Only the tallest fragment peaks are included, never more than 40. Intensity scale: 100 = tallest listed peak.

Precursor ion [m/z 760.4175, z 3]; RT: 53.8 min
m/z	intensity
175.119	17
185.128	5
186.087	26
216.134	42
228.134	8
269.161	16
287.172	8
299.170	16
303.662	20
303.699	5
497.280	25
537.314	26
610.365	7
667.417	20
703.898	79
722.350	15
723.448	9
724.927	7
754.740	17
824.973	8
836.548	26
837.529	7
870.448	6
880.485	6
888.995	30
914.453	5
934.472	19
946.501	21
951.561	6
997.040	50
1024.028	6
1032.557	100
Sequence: SKATDQAEDRILDILLPQPR (99%)
PTMs: none; Theoretical neutral mass: 2278.2281 Da; Explained intensity: 66%; Bonds covered: 13 of 19; Order not shown by the fragments: S1-K2, A7-E8, R10-L12, P17-P19
Assigned peaks:
* 175.119 = y1
* 216.134 = b2
* 269.161 = b3-H2O
* 287.172 = b3
* 497.280 = y4
* 610.365 = y5
* 667.417 = y11(2+)
* 722.350 = b13(2+)
* 723.448 = y6
* 724.927 = y12(2+)
* 754.740 = precursor-NH3(3+)
* 824.973 = y14(2+)
* 836.548 = y7
* 880.485 = y15-NH3(2+)
* 888.995 = y15(2+)
* 946.501 = y16(2+)
* 951.561 = y8
* 997.040 = y17(2+)
* 1024.028 = y18-NH3(2+)
* 1032.557 = y18(2+)

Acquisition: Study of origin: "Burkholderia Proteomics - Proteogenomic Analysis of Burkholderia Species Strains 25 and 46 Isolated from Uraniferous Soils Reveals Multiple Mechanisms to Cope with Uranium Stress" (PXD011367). Sample origin: Burkholderia sp. H5.7(2011). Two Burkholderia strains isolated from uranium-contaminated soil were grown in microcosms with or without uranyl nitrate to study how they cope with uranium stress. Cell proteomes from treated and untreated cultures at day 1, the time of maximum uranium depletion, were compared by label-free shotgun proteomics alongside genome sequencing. Enzyme: trypsin. Which instrument? Q Exactive.